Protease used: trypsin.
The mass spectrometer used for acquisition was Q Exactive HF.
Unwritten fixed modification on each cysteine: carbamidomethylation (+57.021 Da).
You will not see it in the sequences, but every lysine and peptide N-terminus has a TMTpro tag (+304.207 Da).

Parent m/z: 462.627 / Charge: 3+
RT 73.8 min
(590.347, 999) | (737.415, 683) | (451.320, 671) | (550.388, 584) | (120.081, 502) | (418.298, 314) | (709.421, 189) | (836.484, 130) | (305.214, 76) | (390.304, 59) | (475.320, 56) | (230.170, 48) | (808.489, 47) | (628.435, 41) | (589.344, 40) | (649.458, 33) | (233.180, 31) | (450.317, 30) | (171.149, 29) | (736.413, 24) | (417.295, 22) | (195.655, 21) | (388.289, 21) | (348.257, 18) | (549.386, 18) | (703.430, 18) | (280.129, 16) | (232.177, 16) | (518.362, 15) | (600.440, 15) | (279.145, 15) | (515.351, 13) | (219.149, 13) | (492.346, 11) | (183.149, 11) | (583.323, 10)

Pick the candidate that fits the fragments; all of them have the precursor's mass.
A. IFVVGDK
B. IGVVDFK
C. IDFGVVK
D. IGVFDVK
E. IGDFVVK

E, namely IGDFVVK.

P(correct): 99%
Ions assigned:
y1: 451.320
y2: 550.388
y3: 649.458
b1: 418.298
b2: 475.320
b3: 590.347
b4: 737.415
b5: 836.484
a1: 390.304
a4: 709.421
a5: 808.489
imm. F: 120.081
whole tag: 305.214